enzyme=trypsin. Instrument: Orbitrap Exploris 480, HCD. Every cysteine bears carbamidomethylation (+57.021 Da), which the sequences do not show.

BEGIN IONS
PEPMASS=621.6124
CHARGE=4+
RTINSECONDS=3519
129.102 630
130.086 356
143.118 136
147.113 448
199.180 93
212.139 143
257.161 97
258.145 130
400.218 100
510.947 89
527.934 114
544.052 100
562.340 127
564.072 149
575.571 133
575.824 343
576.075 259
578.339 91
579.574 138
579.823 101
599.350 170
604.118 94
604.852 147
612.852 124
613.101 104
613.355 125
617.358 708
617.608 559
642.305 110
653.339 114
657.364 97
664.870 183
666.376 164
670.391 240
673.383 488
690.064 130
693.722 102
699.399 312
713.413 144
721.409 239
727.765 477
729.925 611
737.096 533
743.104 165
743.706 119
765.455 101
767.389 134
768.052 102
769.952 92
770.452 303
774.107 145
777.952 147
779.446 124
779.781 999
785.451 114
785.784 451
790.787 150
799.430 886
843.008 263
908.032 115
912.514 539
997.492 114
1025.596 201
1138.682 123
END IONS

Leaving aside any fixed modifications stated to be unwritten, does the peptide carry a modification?
No, none.

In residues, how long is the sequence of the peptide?
Peptide length = 21 residues.

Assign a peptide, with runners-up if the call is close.
ILRDTAELLIHHARRQTAIQK
Assignment confidence: 99%
Also possible: -

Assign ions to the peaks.
129.102 y1-H2O
130.086 y1-NH3
147.113 y1
199.180 a2
257.161 y2-H2O
258.145 y2-NH3
400.218 b7²⁺
562.340 y14³⁺
599.350 b5
604.852 y10²⁺
617.358 parent-NH3⁴⁺
617.608 parent-NH3⁴⁺ M+1
664.870 y11-NH3²⁺
670.391 b6
673.383 y11²⁺
699.399 b18³⁺
721.409 y12-NH3²⁺
729.925 y12²⁺
737.096 b19³⁺
777.952 y13-NH3²⁺
779.781 b20³⁺
790.787 y20³⁺
799.430 b7
843.008 y14²⁺
912.514 b8
1025.596 b9
1138.682 b10

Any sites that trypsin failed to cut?
After R3, R14 and R15; 3 in total.